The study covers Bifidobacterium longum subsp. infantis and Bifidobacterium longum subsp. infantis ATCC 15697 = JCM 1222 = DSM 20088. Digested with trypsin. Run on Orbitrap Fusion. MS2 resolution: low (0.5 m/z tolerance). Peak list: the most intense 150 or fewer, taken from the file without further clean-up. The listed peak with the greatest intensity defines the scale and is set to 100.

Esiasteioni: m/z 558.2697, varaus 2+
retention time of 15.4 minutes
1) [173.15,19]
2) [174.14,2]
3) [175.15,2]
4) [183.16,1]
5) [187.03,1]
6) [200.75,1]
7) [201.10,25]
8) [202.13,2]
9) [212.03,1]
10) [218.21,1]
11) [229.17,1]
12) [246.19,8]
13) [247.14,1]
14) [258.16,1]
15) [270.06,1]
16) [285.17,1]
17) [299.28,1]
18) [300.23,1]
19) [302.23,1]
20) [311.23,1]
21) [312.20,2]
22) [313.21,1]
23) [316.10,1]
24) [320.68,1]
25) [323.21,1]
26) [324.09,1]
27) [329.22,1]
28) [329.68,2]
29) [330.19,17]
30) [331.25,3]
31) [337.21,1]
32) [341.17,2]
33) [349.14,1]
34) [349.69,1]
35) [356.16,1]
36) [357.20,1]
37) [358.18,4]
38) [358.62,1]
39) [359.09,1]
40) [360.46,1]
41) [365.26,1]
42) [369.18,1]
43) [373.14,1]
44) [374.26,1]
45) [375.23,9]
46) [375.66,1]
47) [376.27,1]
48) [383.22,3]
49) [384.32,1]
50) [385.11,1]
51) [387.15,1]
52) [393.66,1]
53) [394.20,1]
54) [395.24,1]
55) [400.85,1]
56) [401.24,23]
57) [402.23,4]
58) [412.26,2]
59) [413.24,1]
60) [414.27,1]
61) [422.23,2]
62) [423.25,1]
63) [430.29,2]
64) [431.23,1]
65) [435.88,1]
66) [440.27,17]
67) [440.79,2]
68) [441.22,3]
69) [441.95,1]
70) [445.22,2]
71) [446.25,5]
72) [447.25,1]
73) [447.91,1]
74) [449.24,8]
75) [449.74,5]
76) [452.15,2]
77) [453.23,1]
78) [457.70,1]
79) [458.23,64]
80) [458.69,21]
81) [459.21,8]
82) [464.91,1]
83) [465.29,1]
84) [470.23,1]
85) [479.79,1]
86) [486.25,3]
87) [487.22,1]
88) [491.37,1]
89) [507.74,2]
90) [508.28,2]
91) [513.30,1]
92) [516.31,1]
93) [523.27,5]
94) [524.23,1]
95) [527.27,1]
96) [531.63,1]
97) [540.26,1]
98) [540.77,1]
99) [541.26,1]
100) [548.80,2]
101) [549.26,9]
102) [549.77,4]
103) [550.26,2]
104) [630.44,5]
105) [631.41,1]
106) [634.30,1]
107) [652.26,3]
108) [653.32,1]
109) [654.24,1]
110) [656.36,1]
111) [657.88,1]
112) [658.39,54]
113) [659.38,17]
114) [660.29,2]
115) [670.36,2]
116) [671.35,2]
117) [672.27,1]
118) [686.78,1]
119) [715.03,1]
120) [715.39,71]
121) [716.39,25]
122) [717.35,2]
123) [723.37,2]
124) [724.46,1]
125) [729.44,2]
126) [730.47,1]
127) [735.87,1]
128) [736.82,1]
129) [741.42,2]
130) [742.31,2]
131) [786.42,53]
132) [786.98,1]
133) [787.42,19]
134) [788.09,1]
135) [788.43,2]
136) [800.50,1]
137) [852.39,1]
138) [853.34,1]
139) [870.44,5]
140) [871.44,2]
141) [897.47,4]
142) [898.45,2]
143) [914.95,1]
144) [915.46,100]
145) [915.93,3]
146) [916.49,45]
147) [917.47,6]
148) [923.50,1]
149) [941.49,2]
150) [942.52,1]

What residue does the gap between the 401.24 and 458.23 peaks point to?
Observed difference: 56.99. Matching residue: glycine (G). Residue mass: 57.02.

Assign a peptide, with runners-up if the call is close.
- TVEAGPDAEAR (firm)

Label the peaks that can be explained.
173.15 a2 | 201.10 b2 | 246.19 y2 | 330.19 b3 | 375.23 y3 | 383.22 b4-H2O | 384.32 b4-H2O M+1 | 401.24 b4 | 402.23 b4 M+1 | 430.29 a5 | 440.27 b5-H2O | 446.25 y4 | 447.25 y4 M+1 | 449.24 y9-H2O++ | 458.23 b5 | 458.69 y9++ | 549.26 prec-H2O++ | 652.26 b7-H2O | 653.32 b7-H2O M+1 | 658.39 y6 | 659.38 y6 M+1 | 670.36 b7 | 715.39 y7 | 716.39 y7 M+1 | 786.42 y8 | 870.44 b9 | 871.44 b9 M+1 | 897.47 y9-H2O | 915.46 y9